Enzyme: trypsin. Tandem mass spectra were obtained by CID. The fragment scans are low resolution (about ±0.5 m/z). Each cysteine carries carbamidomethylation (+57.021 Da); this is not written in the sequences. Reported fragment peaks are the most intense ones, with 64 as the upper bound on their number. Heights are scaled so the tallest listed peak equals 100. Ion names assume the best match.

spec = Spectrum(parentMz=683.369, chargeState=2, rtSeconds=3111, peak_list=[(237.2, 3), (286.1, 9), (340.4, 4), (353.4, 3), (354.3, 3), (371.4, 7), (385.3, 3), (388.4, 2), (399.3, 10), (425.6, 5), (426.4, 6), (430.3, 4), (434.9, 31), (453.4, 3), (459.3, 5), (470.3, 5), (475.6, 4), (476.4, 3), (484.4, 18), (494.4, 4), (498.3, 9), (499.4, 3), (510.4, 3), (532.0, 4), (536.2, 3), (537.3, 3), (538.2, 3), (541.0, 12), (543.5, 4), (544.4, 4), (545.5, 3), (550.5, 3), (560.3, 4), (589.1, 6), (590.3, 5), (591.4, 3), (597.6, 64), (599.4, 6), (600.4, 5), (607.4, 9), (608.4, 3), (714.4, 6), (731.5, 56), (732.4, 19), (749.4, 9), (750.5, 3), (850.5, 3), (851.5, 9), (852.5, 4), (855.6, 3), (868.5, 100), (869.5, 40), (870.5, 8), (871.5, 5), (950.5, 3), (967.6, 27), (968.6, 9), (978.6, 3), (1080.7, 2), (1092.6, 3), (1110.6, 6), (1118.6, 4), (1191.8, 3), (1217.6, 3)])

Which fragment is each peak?
388.4,y(3)
459.3,y(4)
560.3,y(5)
731.5,y(7)
868.5,y(8)
434.9,y(8)++
967.6,y(9)
484.4,y(9)++
1080.7,y(10)
541.0,y(10)++
597.6,y(11)++
286.1,b(3)
399.3,b(4)
498.3,b(5)
749.4,b(7)
978.6,b(10)
1092.6,b(11)
1191.8,b(12)
599.4,y(6)-H2O
714.4,y(7)-NH3
850.5,y(8)-H2O
851.5,y(8)-NH3
470.3,a(5)
607.4,a(6)
499.4,b(5) iso1
750.5,b(7) iso1
852.5,y(8)-NH3 iso1
869.5,y(8) iso1
968.6,y(9) iso1

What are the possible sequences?
- GDLLVHNGTANVR (0.99)

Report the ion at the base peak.
The ion observed at m/z 868.5 is y(8). It represents the last 8 residues (HNGTANVR), charge 1+.

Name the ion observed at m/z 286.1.
The annotation at m/z 286.1 is b(3), which stands for the first 3 residues (GDL), charge 1+.

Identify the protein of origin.
Cell wall surface anchor family protein (Bd3182, Q6MIH5, Bdellovibrio bacteriovorus), residues 462 to 474.

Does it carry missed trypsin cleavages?
No missed sites.